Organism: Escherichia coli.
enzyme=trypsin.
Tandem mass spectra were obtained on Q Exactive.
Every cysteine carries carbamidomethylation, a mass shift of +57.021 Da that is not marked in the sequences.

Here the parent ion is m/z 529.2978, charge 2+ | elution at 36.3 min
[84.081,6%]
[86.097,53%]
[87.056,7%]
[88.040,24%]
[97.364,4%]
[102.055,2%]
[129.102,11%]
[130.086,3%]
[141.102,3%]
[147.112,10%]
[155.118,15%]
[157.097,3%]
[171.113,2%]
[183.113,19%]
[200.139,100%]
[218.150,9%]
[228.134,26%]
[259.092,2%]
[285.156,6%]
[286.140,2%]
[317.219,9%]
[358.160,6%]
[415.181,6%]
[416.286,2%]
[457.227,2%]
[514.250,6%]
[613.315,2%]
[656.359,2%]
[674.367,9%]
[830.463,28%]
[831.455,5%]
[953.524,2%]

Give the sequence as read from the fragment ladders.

In neutral form, the 2+ precursor at m/z 529.2978 has a mass of 1056.581 Da.

Reading from the C-terminal end, the y series starts at water plus a proton (19.018):
y1 147.112: +128.094 = K
y2 218.150: +71.038 = A
y3 317.219: +99.069 = V
y4 416.286: +99.067 = V
y6 674.367: +258.081 = tentatively E + E
y? 830.463: +156.096 = a gap that fits R, or G + V (order open)
Subtracting the last y ion from MH+: 227.13 = a gap that fits A + R, or L/I + N, or Q + V (order open)

Beginning at a proton (1.007), read the b ions from the N-terminus:
b2 228.134: +227.127 = a gap that fits A + R, or L/I + N, or Q + V (order open)
b3 285.156: +57.022 = G

b 285.156 plus y 674.367 differs from the neutral mass plus two protons by 99.07 = V

Together the steps give {227.127}GV{258.081}VVAK, with each open stretch written as its mass.

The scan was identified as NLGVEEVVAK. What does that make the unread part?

The gap of 227.127 is NL, calculated 227.127.
The gap of 258.081 is EE, calculated 258.085.
Whole peptide: calculated 1056.582 Da, measured 1056.581.

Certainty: firm, 99%
Fragment ions:
84.081 K-NH3 immonium
86.097 L/I immonium
87.056 a1
102.055 E immonium
129.102 y1-H2O
130.086 y1-NH3
147.112 y1
157.097 int GV
171.113 int LG
200.139 a2
218.150 y2
228.134 b2
259.092 int EE
285.156 b3
286.140 int GVE
317.219 y3
358.160 int VEE
415.181 int GVEE
416.286 y4
457.227 int VEEV
656.359 y6-H2O
674.367 y6
830.463 y8